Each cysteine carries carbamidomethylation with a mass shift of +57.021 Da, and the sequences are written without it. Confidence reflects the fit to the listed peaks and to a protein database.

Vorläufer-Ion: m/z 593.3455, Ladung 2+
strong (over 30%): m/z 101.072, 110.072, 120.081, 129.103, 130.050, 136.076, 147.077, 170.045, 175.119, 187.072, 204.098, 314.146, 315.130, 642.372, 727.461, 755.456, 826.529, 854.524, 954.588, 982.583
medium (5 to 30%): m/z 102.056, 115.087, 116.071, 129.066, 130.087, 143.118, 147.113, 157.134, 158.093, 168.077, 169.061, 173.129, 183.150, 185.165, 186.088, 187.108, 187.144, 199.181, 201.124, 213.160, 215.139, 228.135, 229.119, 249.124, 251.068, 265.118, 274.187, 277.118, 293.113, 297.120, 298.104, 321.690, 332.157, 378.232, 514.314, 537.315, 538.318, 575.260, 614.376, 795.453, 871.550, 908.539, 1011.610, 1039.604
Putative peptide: RPLFQLVQGQ
Certainty: 80%
Other candidates: RPLFQIVQGQ (confidence 15%)
Observed mass: 1184.676 Da
Fragment annotation for the leading candidate: 101.072 is immonium Q, 120.081 is immonium F, 129.066 is y1-H2O, 130.050 is y1-NH3, 147.077 is y1, 185.165 is int(LV-CO), 186.088 is y2-H2O, 187.072 is y2-NH3, 204.098 is y2, 213.160 is int(LV), 228.135 is int(VQ), 314.146 is y3-H2O, 315.130 is y3-NH3, 321.690 is b5++, 332.157 is y3, 378.232 is b6++, 514.314 is b4, 614.376 is a5, 642.372 is b5, 727.461 is a6, 755.456 is b6, 826.529 is a7, 854.524 is b7, 954.588 is a8, 982.583 is b8, 1011.610 is a9, 1039.604 is b9

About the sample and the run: The sample: material: painting ground layer (canvas). Digested with trypsin. How were the spectra acquired? On Q Exactive HF, using HCD.